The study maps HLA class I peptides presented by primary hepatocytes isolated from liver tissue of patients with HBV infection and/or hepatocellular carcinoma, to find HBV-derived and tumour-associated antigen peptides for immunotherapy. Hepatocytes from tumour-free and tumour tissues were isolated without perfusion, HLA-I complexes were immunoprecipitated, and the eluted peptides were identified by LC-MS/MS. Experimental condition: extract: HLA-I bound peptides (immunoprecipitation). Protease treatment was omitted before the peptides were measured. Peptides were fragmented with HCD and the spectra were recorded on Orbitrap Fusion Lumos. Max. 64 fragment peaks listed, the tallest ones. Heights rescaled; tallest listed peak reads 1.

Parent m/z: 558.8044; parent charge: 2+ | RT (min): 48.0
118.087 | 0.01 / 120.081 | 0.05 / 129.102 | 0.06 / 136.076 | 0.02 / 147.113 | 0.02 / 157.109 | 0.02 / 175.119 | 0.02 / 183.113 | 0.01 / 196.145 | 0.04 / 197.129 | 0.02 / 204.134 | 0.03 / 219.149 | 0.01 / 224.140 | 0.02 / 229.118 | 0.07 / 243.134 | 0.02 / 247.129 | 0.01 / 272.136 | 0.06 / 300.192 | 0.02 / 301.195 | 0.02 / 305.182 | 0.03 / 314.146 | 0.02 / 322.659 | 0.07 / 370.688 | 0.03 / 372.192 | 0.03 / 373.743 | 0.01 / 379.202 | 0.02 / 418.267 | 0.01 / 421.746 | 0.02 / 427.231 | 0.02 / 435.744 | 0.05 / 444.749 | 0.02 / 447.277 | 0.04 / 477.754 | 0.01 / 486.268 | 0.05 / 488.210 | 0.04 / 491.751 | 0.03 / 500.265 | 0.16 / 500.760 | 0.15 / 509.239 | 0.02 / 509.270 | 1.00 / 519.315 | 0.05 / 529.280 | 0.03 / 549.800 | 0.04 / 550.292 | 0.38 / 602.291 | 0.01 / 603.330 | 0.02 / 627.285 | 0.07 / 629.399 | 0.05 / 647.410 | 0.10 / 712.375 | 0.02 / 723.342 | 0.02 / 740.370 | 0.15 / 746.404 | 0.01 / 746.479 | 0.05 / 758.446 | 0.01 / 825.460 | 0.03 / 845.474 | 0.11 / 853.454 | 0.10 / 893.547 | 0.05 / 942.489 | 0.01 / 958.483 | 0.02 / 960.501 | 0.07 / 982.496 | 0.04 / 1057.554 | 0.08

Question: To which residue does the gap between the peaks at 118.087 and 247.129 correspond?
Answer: Taking the difference yields 129.042, in agreement with glutamate (E), residue mass 129.043.

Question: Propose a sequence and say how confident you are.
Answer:
1. RDSERLLEV [very strong, 99%]

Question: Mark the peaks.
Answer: y1 at 118.087; y2-H2O at 229.118; int(LE) at 243.134; y2 at 247.129; b2 at 272.136; b5-NH3²⁺ at 314.146; b5²⁺ at 322.659; b6-NH3²⁺ at 370.688; b6²⁺ at 379.202; b7-NH3²⁺ at 427.231; b7²⁺ at 435.744; int(SERL) at 486.268; b4 at 488.210; b8-NH3²⁺ at 491.751; b8²⁺ at 500.265; parent-H2O²⁺ at 549.800; parent-NH3²⁺ at 550.292; b5-NH3 at 627.285; y5 at 629.399; b6-NH3 at 740.370; y6 at 758.446; y7 at 845.474; b7-NH3 at 853.454; y8-H2O at 942.489; y8 at 960.501; b8-NH3 at 982.496

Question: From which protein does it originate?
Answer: Argininosuccinate lyase (ASL, P04424), residues 182 to 190.

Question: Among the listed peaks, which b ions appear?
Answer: b2, b4, b5, b6, b7 and b8.

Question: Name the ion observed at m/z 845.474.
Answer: Peak m/z 845.474 -> y7: the last 7 residues (SERLLEV), charge 1+.

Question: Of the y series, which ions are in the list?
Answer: y1, y2, y5, y6, y7 and y8.